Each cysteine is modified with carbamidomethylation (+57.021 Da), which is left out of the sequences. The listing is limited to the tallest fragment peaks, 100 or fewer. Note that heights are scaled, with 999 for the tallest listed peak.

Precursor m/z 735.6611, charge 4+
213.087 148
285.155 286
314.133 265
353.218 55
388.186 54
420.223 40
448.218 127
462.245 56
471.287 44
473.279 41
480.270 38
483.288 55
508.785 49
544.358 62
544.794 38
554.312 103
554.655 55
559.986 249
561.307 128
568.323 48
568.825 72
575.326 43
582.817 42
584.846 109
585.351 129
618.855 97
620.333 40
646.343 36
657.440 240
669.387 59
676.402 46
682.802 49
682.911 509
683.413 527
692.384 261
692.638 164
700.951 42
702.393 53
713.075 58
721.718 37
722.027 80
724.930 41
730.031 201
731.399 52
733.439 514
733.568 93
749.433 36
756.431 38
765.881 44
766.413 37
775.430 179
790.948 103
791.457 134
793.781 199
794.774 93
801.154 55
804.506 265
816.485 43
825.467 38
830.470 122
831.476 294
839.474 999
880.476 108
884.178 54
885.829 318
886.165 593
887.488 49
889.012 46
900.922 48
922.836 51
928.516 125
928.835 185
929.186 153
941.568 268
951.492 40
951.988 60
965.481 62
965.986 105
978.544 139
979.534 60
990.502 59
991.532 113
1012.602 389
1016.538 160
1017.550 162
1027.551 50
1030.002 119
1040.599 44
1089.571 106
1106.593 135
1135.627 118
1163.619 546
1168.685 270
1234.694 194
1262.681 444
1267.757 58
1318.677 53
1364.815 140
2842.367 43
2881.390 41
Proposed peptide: GVQYLIERGFVPDTPVGVAHFLLQRK (very strong)
PTMs: none; Calculated monoisotopic mass: 2938.6181 Da; Matched intensity: 66%; Backbone bonds with an ion: 19 of 25; Source protein: IQ motif and SEC7 domain-containing protein 1 (IQSEC1, Q6DN90); Protein's organism: Homo sapiens; Observed mass: 2938.615 Da
Fragment annotation:
- y_4, 544.358
- y_5, 657.440
- y_6, 804.506
- y_7, 941.568
- y_7++, 471.287
- y_8, 1012.602
- y_10, 1168.685
- y_10++, 584.846
- y_11, 1267.757
- y_12, 1364.815
- y_12++, 682.911
- y_13++, 733.439
- y_14++, 790.948
- y_15++, 839.474
- y_15+++, 559.986
- y_16++, 889.012
- y_19+++, 713.075
- y_21+++, 793.781
- y_22+++, 831.476
- y_23+++, 885.829
- y_24+++, 928.516
- b_3, 285.155
- b_4, 448.218
- b_5, 561.307
- b_8++, 480.270
- b_9++, 508.785
- b_10, 1163.619
- b_11, 1262.681
- y_15-H2O++, 830.470
- b_19-NH3++, 991.532
- a_4, 420.223
- a_10, 1135.627
- a_11, 1234.694
- precursor-NH3++++, 731.399
- internal PD, 213.087
- internal PDT, 314.133
- internal PVGV, 353.218
- y_10++ iso1, 585.351
- y_12++ iso1, 683.413
- y_23+++ iso1, 886.165

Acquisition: Sample origin: Homo sapiens. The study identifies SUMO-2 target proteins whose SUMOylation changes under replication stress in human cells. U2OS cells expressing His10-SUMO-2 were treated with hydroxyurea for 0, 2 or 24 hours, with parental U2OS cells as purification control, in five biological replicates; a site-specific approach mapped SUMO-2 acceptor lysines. Conditions of this sample: strain: U2OS; extract: His10-SUMO-2 conjugate purification (denaturing). Peptides were generated by digestion with trypsin. The method of fragmentation was HCD.